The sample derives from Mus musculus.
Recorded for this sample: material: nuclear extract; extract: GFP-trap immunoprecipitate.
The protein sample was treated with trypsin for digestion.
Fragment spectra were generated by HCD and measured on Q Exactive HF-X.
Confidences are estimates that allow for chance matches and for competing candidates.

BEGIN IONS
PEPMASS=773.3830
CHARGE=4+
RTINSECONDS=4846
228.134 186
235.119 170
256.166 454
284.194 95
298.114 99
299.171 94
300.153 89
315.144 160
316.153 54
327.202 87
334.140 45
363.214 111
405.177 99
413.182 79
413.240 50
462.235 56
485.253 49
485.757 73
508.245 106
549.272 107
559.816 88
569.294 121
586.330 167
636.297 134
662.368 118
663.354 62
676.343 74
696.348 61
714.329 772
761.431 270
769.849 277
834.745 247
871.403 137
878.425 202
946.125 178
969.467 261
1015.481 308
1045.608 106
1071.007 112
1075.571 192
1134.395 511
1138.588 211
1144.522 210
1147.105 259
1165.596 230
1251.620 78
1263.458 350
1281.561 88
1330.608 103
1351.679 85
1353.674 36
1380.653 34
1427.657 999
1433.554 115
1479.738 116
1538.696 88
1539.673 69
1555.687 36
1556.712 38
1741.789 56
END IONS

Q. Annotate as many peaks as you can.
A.
- 462.235: y3 +WEK
- 549.272: y4 +S
- 636.297: y5 +S
- 878.425: y7 +LE
- 1015.481: y8 +H
- 508.245: y8(2+)
- 1144.522: y9 +E
- 1330.608: y10 +W
- 1427.657: y11 +P
- 714.329: y11(2+)
- 1741.789: y13 +WQ
- 871.403: y13(2+)
- 1251.620: y20(2+)
- 834.745: y20(3+)
- 969.467: y24(3+)
- 256.166: b3 +ALA
- 327.202: b4 +A
- 569.294: b11(2+)
- 1538.696: y12-NH3
- 769.849: y12-NH3(2+)
- 235.119: internal PH
- 300.153: internal ADL
- 315.144: internal WQ
- 334.140: internal AFD
- 363.214: internal PHK
- 405.177: internal AAFD
- 413.182: internal PWE

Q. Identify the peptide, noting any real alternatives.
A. ALAAFDPHKADLVWQPWEHLESSWEK (0.99)

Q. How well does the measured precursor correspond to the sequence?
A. The computed m/z is 773.3832; the error is therefore -0.2 ppm.